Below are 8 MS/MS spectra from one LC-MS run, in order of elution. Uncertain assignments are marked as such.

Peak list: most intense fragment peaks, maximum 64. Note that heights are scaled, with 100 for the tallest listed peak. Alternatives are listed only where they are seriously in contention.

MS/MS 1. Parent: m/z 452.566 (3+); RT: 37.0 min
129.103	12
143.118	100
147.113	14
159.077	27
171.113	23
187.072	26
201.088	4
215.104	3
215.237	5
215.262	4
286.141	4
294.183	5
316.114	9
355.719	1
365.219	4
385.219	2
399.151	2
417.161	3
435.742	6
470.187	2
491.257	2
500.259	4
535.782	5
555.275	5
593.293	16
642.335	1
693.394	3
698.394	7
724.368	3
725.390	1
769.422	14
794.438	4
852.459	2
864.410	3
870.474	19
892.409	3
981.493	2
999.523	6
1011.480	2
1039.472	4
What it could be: unidentified

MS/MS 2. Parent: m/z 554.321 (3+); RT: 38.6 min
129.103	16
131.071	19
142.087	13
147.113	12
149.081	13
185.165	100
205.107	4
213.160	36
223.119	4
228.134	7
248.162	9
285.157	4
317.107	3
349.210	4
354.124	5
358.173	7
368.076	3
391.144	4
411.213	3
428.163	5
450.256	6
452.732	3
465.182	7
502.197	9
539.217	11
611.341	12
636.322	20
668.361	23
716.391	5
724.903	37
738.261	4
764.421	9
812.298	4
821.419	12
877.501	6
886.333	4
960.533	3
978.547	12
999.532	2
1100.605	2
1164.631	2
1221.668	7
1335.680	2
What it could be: {"LVINGK(cm)TLKGETTTK": "75%"}
Interpreted peaks: 147.113 y1 | 248.162 y2 | 349.210 y3 | 450.256 y4 | 636.322 y6 | 764.421 y7 | 877.501 y8 | 978.547 y9 | 1221.668 y11 | 611.341 y11(2+) | 668.361 y12(2+) | 724.903 y13(2+) | 213.160 b2 | 129.103 y1-H2O | 960.533 y9-H2O | 716.391 y13-NH3(2+) | 185.165 a2 | 228.134 internal IN | 285.157 internal ING | 358.173 internal NGK(cm)

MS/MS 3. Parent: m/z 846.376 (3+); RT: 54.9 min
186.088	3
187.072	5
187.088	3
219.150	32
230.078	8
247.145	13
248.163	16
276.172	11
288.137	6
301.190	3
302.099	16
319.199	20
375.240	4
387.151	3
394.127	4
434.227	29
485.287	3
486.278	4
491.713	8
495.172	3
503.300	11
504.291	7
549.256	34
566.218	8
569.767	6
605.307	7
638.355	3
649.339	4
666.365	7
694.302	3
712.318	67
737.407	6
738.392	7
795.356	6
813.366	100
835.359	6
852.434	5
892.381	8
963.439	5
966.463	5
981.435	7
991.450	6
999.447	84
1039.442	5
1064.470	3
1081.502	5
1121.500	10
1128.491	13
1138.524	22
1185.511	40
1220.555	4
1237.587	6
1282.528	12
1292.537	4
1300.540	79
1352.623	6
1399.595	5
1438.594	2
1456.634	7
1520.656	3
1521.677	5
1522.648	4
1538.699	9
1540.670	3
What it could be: {"VFKQYAN(deam)DNGVDGEWTYDDATK": "60%", "VFKQYANDN(deam)GVDGEWTYDDATK": "35%"}
The site of the modification is ambiguous.
Species: Streptococcus sp.
Interpreted peaks (first sequence): 248.163 y2 | 319.199 y3 | 434.227 y4 | 549.256 y5 | 712.318 y6 | 813.366 y7 | 999.447 y8 | 1128.491 y9 | 1185.511 y10 | 1300.540 y11 | 1399.595 y12 | 1456.634 y13 | 247.145 b2 | 375.240 b3 | 503.300 b4 | 666.365 b5 | 737.407 b6 | 852.434 b7 | 1081.502 b9 | 1138.524 b10 | 569.767 b10(2+) | 1237.587 b11 | 1352.623 b12 | 1538.699 b14 | 301.190 y3-H2O | 694.302 y6-H2O | 795.356 y7-H2O | 981.435 y8-H2O | 491.713 y8-NH3(2+) | 1282.528 y11-H2O | 485.287 b4-H2O | 486.278 b4-NH3 | 649.339 b5-NH3 | 1064.470 b9-NH3 | 1121.500 b10-NH3 | 1220.555 b11-NH3 | 1520.656 b14-H2O | 1521.677 b14-NH3 | 219.150 a2 | 187.072 internal AN(deam) | 230.078 internal DN | 276.172 internal FK | 288.137 internal WT | 302.099 internal AN(deam)D | 394.127 internal YDD | 495.172 internal TYDD

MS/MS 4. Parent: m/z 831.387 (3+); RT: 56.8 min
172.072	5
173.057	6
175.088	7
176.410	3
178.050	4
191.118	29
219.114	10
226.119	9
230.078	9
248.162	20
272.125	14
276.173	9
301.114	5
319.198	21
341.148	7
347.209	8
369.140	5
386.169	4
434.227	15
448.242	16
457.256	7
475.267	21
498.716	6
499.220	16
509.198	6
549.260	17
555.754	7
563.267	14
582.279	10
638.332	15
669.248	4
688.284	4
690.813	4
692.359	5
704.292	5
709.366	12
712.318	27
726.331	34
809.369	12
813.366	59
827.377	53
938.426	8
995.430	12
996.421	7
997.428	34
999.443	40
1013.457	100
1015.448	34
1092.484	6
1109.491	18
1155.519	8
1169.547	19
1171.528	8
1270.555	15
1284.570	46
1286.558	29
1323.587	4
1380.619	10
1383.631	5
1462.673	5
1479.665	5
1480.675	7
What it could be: no peptide assigned

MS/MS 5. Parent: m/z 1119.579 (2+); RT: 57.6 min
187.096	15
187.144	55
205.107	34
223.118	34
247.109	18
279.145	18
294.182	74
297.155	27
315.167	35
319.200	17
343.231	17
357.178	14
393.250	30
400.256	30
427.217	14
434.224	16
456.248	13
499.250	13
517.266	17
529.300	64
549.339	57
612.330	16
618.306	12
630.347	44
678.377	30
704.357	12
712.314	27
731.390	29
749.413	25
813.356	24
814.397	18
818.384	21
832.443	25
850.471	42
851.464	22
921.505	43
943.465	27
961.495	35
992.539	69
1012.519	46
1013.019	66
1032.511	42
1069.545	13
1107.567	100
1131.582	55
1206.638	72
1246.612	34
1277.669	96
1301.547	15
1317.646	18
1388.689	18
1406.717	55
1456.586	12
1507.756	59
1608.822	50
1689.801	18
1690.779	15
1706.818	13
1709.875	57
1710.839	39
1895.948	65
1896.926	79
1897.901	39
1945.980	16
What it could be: {"TLKGETTTEAVDAATAEK(fo)VFK": "90%"}
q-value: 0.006
Species: Streptococcus sp.
Interpreted peaks: 294.182 y2 | 393.250 y3 | 549.339 y4 | 678.377 y5 | 749.413 y6 | 850.471 y7 | 921.505 y8 | 992.539 y9 | 1107.567 y10 | 1206.638 y11 | 1277.669 y12 | 1406.717 y13 | 1507.756 y14 | 1608.822 y15 | 1709.875 y16 | 1895.948 y18 | 1012.519 y19(2+) | 343.231 b3 | 400.256 b4 | 529.300 b5 | 630.347 b6 | 731.390 b7 | 832.443 b8 | 961.495 b9 | 1032.511 b10 | 1131.582 b11 | 1246.612 b12 | 1317.646 b13 | 1388.689 b14 | 1689.801 b17 | 612.330 b6-H2O | 943.465 b9-H2O | 187.144 a2 | 297.155 internal KGE-H2O | 315.167 internal KGE | 357.178 internal AEK(fo) | 456.248 internal AEK(fo)V | 1013.019 y19(2+)+i

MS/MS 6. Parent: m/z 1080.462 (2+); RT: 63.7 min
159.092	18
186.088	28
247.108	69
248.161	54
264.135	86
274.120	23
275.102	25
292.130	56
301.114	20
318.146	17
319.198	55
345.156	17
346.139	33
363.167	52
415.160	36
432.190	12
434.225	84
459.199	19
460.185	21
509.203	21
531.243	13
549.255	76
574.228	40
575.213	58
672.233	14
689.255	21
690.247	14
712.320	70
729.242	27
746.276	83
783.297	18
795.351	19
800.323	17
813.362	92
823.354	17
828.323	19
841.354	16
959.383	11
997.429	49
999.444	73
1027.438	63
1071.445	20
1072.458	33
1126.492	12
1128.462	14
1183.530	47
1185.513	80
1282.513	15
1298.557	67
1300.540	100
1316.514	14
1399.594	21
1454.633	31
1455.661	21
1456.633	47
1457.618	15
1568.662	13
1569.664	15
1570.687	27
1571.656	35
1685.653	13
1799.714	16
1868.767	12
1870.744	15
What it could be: {"QYANDNGVDGVWT(fo)YDDATK": "70%"}
Interpreted peaks: 248.161 y2 | 319.198 y3 | 434.225 y4 | 549.255 y5 | 712.320 y6 | 841.354 y7 | 1027.438 y8 | 1183.530 y10 | 1298.557 y11 | 1454.633 y13 | 292.130 b2 | 363.167 b3 | 531.243 y5-H2O | 823.354 y7-H2O | 274.120 b2-H2O | 275.102 b2-NH3 | 345.156 b3-H2O | 346.139 b3-NH3 | 459.199 b4-H2O | 460.185 b4-NH3 | 574.228 b5-H2O | 575.213 b5-NH3 | 689.255 b6-NH3 | 746.276 b7-NH3 | 959.383 b9-H2O | 264.135 a2 | 186.088 internal AN | 301.114 internal AND | 415.160 internal ANDN | 159.092 immonium W

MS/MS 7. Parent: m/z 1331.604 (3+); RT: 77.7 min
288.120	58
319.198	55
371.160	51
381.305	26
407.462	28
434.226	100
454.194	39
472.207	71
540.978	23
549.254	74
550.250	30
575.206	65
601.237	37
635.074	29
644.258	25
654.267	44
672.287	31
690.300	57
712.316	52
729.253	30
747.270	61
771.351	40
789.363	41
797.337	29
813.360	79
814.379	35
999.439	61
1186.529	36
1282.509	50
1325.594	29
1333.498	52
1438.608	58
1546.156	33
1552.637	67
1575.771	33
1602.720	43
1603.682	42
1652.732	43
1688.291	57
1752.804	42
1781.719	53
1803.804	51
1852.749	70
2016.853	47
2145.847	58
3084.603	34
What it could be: {"GETTTEAVDAATAEKVFKQYANDNGVD(-h2o)GEWTYDDATK": "25%", "GETTTEAVDAATAEKVFKQYANDNGVDGE(-h2o)WTYDDATK": "15%"}
The site of the modification is ambiguous.
Interpreted peaks (first sequence): 319.198 y3 | 434.226 y4 | 549.254 y5 | 712.316 y6 | 813.360 y7 | 999.439 y8 | 1282.509 y11 | 1438.608 y13 | 1552.637 y14 | 1781.719 y16 | 1852.749 y17 | 1602.720 y29(2+) | 288.120 b3 | 690.300 b7 | 789.363 b8 | 371.160 b4-H2O | 472.207 b5-H2O | 601.237 b6-H2O | 672.287 b7-H2O | 771.351 b8-H2O | 1325.594 p-H2O(3+)

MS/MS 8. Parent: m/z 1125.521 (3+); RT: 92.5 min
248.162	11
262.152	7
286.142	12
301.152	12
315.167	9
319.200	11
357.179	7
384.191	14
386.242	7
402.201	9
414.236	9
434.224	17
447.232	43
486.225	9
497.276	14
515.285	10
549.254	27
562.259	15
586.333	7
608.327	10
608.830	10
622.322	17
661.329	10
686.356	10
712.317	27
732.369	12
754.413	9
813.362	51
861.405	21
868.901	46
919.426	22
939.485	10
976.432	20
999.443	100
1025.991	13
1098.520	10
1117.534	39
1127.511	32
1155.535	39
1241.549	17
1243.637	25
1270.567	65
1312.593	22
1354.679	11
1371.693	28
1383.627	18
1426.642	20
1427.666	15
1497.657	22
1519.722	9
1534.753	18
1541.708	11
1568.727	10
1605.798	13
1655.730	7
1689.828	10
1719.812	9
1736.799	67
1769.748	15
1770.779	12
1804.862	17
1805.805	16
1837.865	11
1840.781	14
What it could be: no peptide assigned

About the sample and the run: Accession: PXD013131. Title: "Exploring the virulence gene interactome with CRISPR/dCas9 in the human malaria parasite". This sample is of Plasmodium falciparum 3D7 origin. Experimental condition: strain: 3D7. Digested with trypsin. Spectra were recorded on Q Exactive HF-X using HCD fragmentation.